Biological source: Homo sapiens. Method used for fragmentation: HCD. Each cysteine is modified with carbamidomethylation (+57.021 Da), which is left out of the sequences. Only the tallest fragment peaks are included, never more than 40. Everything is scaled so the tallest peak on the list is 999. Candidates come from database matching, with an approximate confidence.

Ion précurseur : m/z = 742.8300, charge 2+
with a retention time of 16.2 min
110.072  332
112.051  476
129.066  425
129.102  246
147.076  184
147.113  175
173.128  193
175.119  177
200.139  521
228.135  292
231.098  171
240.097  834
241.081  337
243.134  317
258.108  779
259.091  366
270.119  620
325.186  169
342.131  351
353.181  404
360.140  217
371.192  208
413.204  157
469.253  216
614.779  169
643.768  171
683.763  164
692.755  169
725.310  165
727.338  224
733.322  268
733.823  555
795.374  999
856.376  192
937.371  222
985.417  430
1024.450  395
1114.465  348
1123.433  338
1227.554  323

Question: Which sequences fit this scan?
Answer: EQLEEEEEAKHN (prob. 99%)

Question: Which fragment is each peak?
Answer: 110.07: Imm-H | 200.14: AK internal | 231.10: EE-CO internal | 240.10: b2-H2O | 241.08: b2-NH3 | 243.13: LE internal | 258.11: b2 | 259.09: EE internal | 270.12: y2 | 353.18: b3-H2O | 371.19: b3 | 469.25: y4 | 727.34: y6 | 733.82: p-H2O²⁺ | 856.38: y7 | 985.42: y8 | 1114.47: y9 | 1227.55: y10

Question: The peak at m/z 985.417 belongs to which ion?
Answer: Ion y8 is the peak at m/z 985.417: the last 8 residues (EEEEAKHN), charge 1+.

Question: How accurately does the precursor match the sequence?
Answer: The computed m/z is 742.8286; the error is therefore +1.9 ppm.